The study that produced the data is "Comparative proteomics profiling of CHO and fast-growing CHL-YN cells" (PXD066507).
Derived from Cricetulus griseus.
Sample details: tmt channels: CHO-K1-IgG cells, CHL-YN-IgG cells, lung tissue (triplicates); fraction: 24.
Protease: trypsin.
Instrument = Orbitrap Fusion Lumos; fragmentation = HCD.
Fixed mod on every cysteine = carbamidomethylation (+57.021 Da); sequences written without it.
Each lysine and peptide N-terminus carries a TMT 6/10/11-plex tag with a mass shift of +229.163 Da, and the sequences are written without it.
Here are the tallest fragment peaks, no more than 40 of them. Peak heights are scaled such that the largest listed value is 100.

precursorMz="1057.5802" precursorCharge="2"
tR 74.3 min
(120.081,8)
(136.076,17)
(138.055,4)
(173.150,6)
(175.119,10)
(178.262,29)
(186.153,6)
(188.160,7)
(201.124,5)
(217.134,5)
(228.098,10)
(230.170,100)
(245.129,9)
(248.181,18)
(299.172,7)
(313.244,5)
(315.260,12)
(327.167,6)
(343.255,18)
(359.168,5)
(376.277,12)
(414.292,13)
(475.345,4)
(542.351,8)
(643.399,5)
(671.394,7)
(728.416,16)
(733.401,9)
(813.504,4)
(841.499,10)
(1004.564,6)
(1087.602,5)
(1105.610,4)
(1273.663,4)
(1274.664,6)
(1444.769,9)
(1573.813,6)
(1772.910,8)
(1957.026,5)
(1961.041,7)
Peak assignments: F immonium at 120.081, Y immonium at 136.076, y1 at 175.119, tag ion at 230.170, a1 at 315.260, b1 at 343.255, y3-NH3 at 359.168, b2 at 414.292, b3 at 542.351, a4 at 643.399, b4 at 671.394, b5 at 728.416, y6 at 733.401, a6 at 813.504, b6 at 841.499, b7 at 1004.564, b8-H2O at 1087.602, b8 at 1105.610, y10 at 1273.663, y10 M+1 at 1274.664
Sequence: LAQEGIYTLYPFINSR (prob. 99%)
Molecular formula: C96[13C]4H153N22[15N]O27 | Monoisotopic mass: 2113.1411 Da | Share of listed intensity explained: 61% | Backbone bonds with an ion: 10 of 15